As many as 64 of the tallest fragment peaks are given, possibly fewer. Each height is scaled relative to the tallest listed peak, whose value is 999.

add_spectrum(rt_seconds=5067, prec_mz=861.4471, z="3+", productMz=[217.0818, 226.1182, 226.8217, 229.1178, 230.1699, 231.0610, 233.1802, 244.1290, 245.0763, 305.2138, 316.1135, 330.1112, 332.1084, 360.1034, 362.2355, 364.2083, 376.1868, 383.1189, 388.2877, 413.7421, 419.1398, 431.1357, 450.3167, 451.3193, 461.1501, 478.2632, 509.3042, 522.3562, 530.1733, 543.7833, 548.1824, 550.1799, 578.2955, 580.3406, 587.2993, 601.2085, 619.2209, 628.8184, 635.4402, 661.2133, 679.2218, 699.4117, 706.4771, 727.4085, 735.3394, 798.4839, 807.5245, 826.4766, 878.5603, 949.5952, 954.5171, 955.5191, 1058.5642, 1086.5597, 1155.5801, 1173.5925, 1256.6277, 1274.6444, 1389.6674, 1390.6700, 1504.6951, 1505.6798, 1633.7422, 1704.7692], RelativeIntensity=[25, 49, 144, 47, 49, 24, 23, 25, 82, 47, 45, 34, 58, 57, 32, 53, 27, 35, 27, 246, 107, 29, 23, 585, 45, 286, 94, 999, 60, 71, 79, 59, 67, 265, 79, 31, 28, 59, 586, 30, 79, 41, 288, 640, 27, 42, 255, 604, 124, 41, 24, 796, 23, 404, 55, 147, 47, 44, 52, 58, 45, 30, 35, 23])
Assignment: [TMTpro]-GFAFVEMSTDDEAATAIAK[TMTpro] (prob. 99%)
PTMs: a TMTpro tag on the N-terminus and a TMTpro tag on K19
Precursor mass error: -1.4 ppm
Cleavages seen: 18 of 18
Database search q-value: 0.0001
Protein: Putative RNA-binding protein (rbpA, Q6MN64)
Position in protein: 45-63
Observed mass: 2581.319 Da
Residues the ladder does not order: none
Peak identities:
mz,ion
522.3562,y2+
955.5191,b6+
727.4085,b4+
826.4766,b5+
635.4402,y3+
451.3193,y1+
1086.5597,b7+
706.4771,y4+
580.3406,b3+
807.5245,y5+
1173.5925,b8+
878.5603,y6+
419.1398,int. STDD
509.3042,b2+
245.0763,int. DE
332.1084,int. TDD
1390.6700,b10+ iso1
360.1034,int. DDE
1155.5801,b8-H2O+
1389.6674,b10+
226.1182,int. AAT-H2O
229.1178,int. VE
305.2138,intact tag
1256.6277,b9-H2O+
316.1135,int. DEA
1504.6951,b11+
461.1501,int. TDDE
1274.6444,b9+
798.4839,a5+
949.5952,y7+
699.4117,a4+
1633.7422,b12+
362.2355,b1+
376.1868,int. FVE
217.0818,int. TD
244.1290,int. AAT
231.0610,int. DD
1058.5642,a7+
1704.7692,b13+

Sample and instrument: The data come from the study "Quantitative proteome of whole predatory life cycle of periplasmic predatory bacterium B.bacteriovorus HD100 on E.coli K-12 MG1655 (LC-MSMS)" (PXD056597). The biological material was derived from Bdellovibrio bacteriovorus HD100. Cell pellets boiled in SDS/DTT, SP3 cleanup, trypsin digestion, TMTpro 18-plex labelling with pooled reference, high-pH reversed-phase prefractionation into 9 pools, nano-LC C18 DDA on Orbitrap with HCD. The sample: strain: HD100 and K-12 MG1655; material: cell pellet; genotype: wild type; medium: Ca/HEPES buffer. Protease: trypsin. Instrument used: Orbitrap Fusion Lumos.